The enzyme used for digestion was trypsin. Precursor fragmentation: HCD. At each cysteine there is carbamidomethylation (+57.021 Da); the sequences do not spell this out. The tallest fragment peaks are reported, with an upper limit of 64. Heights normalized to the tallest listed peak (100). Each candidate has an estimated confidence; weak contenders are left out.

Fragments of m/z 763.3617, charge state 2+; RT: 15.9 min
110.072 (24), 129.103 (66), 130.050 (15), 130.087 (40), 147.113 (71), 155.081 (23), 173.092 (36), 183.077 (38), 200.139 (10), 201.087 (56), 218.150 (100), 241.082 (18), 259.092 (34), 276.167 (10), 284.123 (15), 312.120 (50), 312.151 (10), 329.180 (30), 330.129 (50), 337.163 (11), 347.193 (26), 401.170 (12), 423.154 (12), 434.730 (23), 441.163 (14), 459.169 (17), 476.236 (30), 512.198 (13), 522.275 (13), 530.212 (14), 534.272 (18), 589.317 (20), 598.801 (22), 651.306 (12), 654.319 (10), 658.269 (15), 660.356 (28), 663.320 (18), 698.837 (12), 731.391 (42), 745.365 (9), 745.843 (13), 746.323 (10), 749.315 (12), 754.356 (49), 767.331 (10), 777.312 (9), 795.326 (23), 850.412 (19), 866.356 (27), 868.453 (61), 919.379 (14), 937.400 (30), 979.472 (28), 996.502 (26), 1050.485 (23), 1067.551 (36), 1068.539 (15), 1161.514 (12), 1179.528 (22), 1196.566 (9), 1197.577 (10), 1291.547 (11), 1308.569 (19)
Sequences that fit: {"EAEEAQHAALEEAK": 0.99}
PTMs: none; Elemental formula: C63H100N18O26; Calculated monoisotopic mass: 1524.7056 Da; Precursor error: +2.1 ppm; Matched intensity: 83%; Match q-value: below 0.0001; Neutral mass: 1524.709 Da
Peaks accounted for: 110.072 [immonium H], 129.103 [y1-H2O], 130.087 [y1-NH3], 147.113 [y1], 173.092 [a2], 183.077 [b2-H2O], 200.139 [y2-H2O], 201.087 [b2], 218.150 [y2], 241.082 [EE-H2O internal], 259.092 [EE internal], 312.120 [b3-H2O], 329.180 [y3-H2O], 330.129 [b3], 337.163 [AQH internal], 347.193 [y3], 434.730 [y8^2+], 441.163 [b4-H2O], 459.169 [b4], 476.236 [y4], 512.198 [b5-H2O], 530.212 [b5], 534.272 [y10^2+], 589.317 [y5], 598.801 [y11^2+], 654.319 [y12-H2O^2+], 658.269 [b6], 660.356 [y6], 663.320 [y12^2+], 698.837 [y13^2+], 731.391 [y7], 754.356 [prec-H2O^2+], 767.331 [a7], 777.312 [b7-H2O], 795.326 [b7], 866.356 [b8], 868.453 [y8], 937.400 [b9], 996.502 [y9], 1050.485 [b10], 1067.551 [y10], 1161.514 [b11-H2O], 1179.528 [b11], 1291.547 [b12-NH3], 1308.569 [b12]